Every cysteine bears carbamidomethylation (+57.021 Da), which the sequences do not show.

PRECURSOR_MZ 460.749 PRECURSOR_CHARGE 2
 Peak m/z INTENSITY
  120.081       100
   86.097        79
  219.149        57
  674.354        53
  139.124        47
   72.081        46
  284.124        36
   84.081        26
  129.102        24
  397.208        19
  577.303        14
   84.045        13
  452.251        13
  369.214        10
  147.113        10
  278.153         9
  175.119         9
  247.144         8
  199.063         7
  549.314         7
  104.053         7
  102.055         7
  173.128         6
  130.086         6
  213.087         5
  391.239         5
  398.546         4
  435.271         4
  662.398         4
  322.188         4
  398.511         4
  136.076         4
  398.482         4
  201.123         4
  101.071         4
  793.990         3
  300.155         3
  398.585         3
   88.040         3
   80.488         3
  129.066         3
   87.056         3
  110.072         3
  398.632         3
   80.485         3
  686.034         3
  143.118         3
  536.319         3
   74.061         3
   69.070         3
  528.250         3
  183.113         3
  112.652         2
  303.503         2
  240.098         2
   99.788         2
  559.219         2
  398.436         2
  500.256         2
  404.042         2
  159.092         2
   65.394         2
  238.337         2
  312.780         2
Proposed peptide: FVPDALMK - 98%
Modified residues: none
Molecular formula: C43H69N9O11S
Calculated mass: 919.4837 Da
Bonds covered: 5 of 7
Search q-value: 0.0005
Order not shown by the fragments: F1-V2, D4-A5
Peak annotations:
147.113 → y1 +K
278.153 → y2 +M
391.239 → y3 +L
577.303 → y5 +DA
674.354 → y6 +P
247.144 → b2 +FV
129.102 → y1-H2O
130.086 → y1-NH3
219.149 → a2
213.087 → PD internal
284.124 → PDA internal
300.155 → DAL internal
397.208 → PDAL internal
528.250 → PDALM internal
72.081 → immonium V
84.081 → immonium K-NH3
86.097 → immonium L/I
88.040 → immonium D
104.053 → immonium M
120.081 → immonium F

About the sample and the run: The sample is from Schistosoma mansoni. Conditions of this sample: material: esophageal fragment; time: adult, 45 days after mouse infection. Proteolysis: trypsin.